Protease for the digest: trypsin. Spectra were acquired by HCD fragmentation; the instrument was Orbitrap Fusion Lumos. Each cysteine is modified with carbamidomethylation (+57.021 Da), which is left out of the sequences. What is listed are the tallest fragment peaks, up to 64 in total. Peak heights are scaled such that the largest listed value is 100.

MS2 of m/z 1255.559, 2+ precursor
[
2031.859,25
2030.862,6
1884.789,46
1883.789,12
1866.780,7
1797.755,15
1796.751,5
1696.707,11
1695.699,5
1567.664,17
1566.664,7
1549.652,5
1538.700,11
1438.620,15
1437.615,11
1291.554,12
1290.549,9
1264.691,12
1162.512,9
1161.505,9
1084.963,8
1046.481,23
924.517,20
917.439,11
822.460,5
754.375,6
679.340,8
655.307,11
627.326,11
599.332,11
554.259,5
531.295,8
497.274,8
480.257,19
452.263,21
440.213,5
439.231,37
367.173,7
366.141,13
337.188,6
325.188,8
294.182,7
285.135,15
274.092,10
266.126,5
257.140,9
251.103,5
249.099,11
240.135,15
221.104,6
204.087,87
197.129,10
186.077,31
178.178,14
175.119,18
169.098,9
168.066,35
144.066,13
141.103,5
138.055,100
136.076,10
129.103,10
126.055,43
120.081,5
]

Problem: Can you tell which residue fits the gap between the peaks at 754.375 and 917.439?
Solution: The gap comes to 163.064. The residue that fits is tyrosine (Y), residue mass 163.063.

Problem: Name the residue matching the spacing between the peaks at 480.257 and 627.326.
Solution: Here the gap is 147.069, a match for phenylalanine (F) with its residue mass of 147.068.

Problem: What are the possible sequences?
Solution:
1) ITQHFSTEEFEDEYVTDYTR (prob. 99%)

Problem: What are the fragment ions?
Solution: y3 = 439.23, y8 = 1046.48, a4 = 452.26, b4 = 480.26, y1 = 175.12, y11+i = 1438.62, y15 = 1883.79, y10+i = 1291.55, a5 = 599.33, y11 = 1437.62, y5 = 655.31, b5 = 627.33, y7 = 917.44, b2-H2O = 197.13, Imm-Y = 136.08, y9+i = 1162.51, y10 = 1290.55, y9 = 1161.51, b3-H2O = 325.19, internal TQH = 367.17, y12 = 1566.66, y6 = 754.38, y16 = 2030.86, y4 = 554.26, y14 = 1796.75, Imm-F = 120.08, y13 = 1695.70

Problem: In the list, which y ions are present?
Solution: y1, y3, y4, y5, y6, y7, y8, y9, y10, y11, y12, y13, y14, y15 and y16.